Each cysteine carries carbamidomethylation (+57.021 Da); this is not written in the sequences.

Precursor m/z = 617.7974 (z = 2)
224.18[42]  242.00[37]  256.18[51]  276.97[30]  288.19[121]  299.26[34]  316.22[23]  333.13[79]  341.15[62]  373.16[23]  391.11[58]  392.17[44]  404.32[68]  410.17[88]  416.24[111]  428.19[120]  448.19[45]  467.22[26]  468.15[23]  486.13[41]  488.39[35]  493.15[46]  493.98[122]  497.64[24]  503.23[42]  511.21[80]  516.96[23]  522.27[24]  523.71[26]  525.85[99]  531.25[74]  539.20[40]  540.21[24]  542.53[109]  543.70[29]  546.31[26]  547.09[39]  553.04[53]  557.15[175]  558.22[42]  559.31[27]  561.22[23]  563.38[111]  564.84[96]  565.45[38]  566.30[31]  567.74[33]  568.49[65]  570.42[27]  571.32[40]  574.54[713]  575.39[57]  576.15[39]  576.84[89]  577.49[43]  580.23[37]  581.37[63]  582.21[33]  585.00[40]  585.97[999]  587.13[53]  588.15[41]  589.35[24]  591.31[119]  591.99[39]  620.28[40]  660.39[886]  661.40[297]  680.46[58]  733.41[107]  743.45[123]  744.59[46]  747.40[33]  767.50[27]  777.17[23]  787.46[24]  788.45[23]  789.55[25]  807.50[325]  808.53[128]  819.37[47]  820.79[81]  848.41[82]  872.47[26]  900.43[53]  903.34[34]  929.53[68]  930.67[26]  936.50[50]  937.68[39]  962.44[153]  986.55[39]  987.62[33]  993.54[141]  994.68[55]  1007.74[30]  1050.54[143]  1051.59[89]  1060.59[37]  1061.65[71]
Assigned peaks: 288.19 is y2 +IR, 416.24 is y3 +Q, 563.38 is y4 +F, 660.39 is y5 +P, 807.50 is y6 +M[+15.9949], 936.50 is y7 +E, 993.54 is y8 +G, 1050.54 is y9 +G, 525.85 is y9^2, 574.54 is y10^2 +P, 428.19 is b5, 819.37 is b8 +M[+15.9949]PF, 1060.59 is b10 +QI, 546.31 is y4-17, 224.18 is b3-18, 410.17 is b5-18, 557.15 is b6-18, 558.22 is b6-18 M+1, 661.40 is y5 M+1, 808.53 is y6 M+1, 994.68 is y8 M+1, 1051.59 is y9 M+1
Candidate peptides: {"SPGGEM[+15.9949]PFQIR": "very high, 99%"}
PTMs: oxidation on M6; Calculated mass: 1233.5812 Da; Intensity explained: 45%; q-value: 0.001; Source protein: VWFD domain-containing protein (MUC5ACL, A0A8V0ZTK4); Protein positions: 936-946; Residues the ladder does not order: none

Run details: Biological source: Gallus gallus. Recorded for this sample: strain: Lohmann Tradition laying hens; material: egg vitelline membrane; time: 28 days storage; treatment: storage at 4 °C. The digestion used trypsin. For these measurements the instrument was LTQ Orbitrap Velos. MS2 resolution: low (0.5 m/z tolerance).